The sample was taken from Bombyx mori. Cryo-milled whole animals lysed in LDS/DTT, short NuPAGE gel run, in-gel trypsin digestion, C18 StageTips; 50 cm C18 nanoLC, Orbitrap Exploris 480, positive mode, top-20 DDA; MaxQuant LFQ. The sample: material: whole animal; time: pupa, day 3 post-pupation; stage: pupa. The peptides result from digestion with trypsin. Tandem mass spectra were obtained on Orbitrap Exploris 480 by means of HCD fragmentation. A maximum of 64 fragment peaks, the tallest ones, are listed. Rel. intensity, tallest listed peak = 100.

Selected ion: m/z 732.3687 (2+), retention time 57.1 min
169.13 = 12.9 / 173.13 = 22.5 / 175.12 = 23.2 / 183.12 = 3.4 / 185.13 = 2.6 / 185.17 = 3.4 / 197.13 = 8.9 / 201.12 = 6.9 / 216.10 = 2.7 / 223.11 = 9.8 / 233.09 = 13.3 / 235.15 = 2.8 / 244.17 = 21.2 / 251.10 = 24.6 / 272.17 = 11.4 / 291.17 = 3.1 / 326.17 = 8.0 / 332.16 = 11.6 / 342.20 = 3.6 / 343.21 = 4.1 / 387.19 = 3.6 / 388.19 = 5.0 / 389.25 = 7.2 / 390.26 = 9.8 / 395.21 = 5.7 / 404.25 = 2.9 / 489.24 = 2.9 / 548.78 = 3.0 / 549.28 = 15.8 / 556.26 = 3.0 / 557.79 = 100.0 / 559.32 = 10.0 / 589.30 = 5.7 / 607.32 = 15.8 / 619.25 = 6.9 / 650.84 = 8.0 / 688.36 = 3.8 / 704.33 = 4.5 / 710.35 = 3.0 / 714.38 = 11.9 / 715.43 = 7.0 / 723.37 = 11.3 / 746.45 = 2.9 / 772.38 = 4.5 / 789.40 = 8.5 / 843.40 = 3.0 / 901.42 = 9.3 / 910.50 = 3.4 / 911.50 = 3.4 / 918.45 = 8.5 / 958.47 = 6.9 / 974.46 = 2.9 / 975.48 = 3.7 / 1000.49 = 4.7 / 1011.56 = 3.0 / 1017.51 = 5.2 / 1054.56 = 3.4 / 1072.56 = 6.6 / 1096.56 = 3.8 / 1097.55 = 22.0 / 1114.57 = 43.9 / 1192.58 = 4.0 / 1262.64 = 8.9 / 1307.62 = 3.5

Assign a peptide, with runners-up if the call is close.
{"YSVPVETEMRPR": "confident, 99%"}

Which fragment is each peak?
175.12 = y1 | 272.17 = y2 | 559.32 = y4 | 688.36 = y5 | 789.40 = y6 | 395.21 = y6++ | 918.45 = y7 | 1017.51 = y8 | 1114.57 = y9 | 557.79 = y9++ | 607.32 = y10++ | 650.84 = y11++ | 251.10 = b2 | 1192.58 = b10 | 772.38 = y6-NH3 | 901.42 = y7-NH3 | 1000.49 = y8-NH3 | 1096.56 = y9-H2O | 1097.55 = y9-NH3 | 548.78 = y9-H2O++ | 549.28 = y9-NH3++ | 233.09 = b2-H2O | 332.16 = b3-H2O | 223.11 = a2 | 723.37 = parent-H2O++ | 169.13 = internal-VP-CO | 197.13 = internal-VP | 326.17 = internal-PVE | 556.26 = internal-PVETE

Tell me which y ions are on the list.
y1, y2, y4, y5, y6, y7, y8, y9, y10 and y11.